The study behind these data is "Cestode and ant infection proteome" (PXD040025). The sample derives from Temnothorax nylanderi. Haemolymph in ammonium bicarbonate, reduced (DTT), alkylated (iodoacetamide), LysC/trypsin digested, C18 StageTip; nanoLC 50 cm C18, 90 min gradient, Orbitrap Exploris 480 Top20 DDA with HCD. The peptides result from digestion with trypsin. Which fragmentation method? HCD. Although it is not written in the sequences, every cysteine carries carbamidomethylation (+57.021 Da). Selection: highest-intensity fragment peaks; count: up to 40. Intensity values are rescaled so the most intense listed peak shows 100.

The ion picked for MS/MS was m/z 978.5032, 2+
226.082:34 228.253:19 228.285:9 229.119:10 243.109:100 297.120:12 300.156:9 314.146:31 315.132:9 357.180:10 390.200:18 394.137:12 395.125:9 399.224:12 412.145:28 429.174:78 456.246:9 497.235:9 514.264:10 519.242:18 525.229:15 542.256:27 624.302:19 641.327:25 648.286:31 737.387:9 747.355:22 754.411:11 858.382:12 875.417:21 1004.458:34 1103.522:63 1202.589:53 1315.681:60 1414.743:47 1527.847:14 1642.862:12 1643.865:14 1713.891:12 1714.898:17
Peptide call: NQADIVLVVEQVQ[Deamidated]ENEK
Posterior probability: 99%
Other possibilities: none close
Modifications: deamidation on Q13 | Molecular formula: C83H138N22O32 | Share of listed intensity explained: 94% | Cleavages seen: 13 of 16 | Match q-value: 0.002 | Precursor neutral mass: 1954.992 Da
Fragment ions: 390.20 y3; 519.24 y4; 648.29 y5; 747.36 y6; 875.42 y7; 1004.46 y8; 1103.52 y9; 1202.59 y10; 1315.68 y11; 1414.74 y12; 1527.85 y13; 1642.86 y14; 1713.89 y15; 243.11 b2; 314.15 b3; 429.17 b4; 542.26 b5; 641.33 b6; 754.41 b7; 858.38 y7-NH3; 226.08 b2-NH3; 297.12 b3-NH3; 412.15 b4-NH3; 525.23 b5-NH3; 624.30 b6-NH3; 737.39 b7-NH3; 514.26 a5; 229.12 internal DI; 300.16 internal ADI; 315.13 internal QAD; 357.18 internal VEQ; 399.22 internal ADIV; 456.25 internal VVEQ; 1643.87 y14 iso1; 1714.90 y15 iso1